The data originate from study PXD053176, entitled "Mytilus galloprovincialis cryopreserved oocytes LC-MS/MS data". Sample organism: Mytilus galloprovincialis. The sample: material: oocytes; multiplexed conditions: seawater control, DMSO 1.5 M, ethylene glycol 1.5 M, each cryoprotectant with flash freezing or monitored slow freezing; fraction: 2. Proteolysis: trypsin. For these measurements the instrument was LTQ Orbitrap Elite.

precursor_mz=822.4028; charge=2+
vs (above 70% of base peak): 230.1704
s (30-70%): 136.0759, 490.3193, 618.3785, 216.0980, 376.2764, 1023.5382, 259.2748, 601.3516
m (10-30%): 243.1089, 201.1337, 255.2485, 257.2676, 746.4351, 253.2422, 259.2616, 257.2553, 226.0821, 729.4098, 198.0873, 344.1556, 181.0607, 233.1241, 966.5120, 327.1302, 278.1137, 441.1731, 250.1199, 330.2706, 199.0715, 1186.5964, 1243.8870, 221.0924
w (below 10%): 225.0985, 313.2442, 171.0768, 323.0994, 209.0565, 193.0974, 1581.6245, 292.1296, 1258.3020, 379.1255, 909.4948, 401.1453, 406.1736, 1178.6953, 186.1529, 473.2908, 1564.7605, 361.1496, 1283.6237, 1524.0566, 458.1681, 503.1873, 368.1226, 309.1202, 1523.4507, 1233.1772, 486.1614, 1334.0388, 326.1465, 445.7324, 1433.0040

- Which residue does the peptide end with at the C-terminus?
  K, lysine.

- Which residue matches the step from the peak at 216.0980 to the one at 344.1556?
  With a residue mass of 128.0586, glutamine (Q) matches the gap of 128.0576.

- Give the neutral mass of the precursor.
  Taking the proton mass 1.00728 off the m/z and then multiplying by 2 gives 1642.791 Da.

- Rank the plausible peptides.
  TNQNYGGYQQNK[+229.1629] 0.99

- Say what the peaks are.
  136.0759,Imm-Y
193.0974,int YG-CO
198.0873,b2-H2O
199.0715,b2-NH3
216.0980,b2
221.0924,int YG
230.1704,tag ion
243.1089,int NQ
250.1199,int NY-CO
278.1137,int NY
292.1296,int YQ
326.1465,b3-H2O
327.1302,b3-NH3
344.1556,b3
376.2764,y1
406.1736,int QNY
441.1731,b4-NH3
473.2908,y2-NH3
490.3193,y2
601.3516,y3-NH3
618.3785,y3
729.4098,y4-NH3
746.4351,y4
909.4948,y5
966.5120,y6
1023.5382,y7
1186.5964,y8
1283.6237,y9-NH3

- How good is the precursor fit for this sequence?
  Theory gives m/z 822.4024; the error is then +0.5 ppm.

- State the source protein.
  Eukaryotic translation initiation factor 3 subunit C (MGAL_10B020145, A0A8B6D4L3), residues 843 to 854.

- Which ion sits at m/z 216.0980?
  What appears at m/z 216.0980 is b2, namely the first 2 residues (TN), charge 1+.